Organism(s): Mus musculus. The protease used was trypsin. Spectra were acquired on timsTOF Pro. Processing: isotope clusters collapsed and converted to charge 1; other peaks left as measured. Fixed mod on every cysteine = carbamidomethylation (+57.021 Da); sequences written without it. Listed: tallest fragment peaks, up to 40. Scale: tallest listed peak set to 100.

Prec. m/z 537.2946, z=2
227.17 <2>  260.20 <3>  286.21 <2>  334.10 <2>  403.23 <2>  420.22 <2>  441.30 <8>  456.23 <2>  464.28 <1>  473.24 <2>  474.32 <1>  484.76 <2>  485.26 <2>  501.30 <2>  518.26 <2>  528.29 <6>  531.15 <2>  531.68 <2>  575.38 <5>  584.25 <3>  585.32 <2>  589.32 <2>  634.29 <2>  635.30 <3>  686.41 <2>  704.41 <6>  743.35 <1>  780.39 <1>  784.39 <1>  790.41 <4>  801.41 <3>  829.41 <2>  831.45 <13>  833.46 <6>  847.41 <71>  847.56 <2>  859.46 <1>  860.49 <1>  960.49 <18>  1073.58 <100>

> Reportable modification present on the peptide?
Yes, as follows: hydroxyisobutyrylation on K3.

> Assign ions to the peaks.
[(227.17, "b2"), (403.23, "y3"), (441.30, "b3"), (518.26, "y4"), (528.29, "prec-H2O²⁺"), (829.41, "y6-H2O"), (847.41, "y6"), (960.49, "y7"), (1073.58, "prec")]

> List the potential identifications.
LIK[hydroxyisobutyryl]DDVER (prob. 90%)

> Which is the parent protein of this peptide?
Pyridoxal-dependent decarboxylase domain-containing protein 1 (Pdxdc1, Q99K01), residues 224 to 231.

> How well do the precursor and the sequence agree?
That is an error of -1.7 ppm, since the calculated m/z is 537.2955.

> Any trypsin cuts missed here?
Missed sites: 0.